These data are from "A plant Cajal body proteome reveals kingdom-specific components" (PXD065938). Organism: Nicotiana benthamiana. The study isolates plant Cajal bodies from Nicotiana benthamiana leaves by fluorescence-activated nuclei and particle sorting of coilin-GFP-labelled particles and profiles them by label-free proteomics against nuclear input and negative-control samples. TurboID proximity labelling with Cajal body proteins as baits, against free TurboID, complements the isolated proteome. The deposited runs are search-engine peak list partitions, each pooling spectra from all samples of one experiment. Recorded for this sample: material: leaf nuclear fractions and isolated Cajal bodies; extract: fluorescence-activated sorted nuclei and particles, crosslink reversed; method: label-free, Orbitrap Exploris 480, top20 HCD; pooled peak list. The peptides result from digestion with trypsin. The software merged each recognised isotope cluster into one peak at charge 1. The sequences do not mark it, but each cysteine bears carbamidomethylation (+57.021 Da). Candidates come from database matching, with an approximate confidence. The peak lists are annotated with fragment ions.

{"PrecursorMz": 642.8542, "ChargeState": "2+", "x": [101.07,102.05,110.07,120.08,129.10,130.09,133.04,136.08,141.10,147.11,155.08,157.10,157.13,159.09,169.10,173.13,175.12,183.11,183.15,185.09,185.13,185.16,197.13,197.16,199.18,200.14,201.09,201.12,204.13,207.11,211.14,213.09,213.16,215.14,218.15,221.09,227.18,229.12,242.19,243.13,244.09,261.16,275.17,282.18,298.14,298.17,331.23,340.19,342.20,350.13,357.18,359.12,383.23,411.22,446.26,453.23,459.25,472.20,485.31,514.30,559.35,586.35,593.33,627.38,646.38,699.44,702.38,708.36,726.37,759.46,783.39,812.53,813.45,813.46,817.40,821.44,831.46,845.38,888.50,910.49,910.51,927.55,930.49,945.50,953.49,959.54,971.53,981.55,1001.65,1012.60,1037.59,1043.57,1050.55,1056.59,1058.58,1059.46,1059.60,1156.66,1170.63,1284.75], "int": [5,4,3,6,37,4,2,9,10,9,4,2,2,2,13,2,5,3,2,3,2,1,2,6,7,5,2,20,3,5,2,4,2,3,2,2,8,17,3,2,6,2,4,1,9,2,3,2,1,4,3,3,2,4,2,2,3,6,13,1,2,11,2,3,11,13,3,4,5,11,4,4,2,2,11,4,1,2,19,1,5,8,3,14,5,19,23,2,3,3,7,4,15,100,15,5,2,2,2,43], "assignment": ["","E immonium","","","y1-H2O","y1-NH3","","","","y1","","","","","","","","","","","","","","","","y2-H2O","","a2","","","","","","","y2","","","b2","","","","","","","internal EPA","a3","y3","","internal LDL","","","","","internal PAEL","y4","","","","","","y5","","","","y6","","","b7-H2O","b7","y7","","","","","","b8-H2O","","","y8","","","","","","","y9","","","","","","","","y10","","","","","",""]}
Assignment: VEPAELSLDLAK
Confidence in the match: very strong
PTMs: none
Elemental formula: C57H97N13O20
Theoretical neutral mass: 1283.6973 Da
Precursor mass error: -2.7 ppm
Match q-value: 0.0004
Measured neutral mass: 1283.694 Da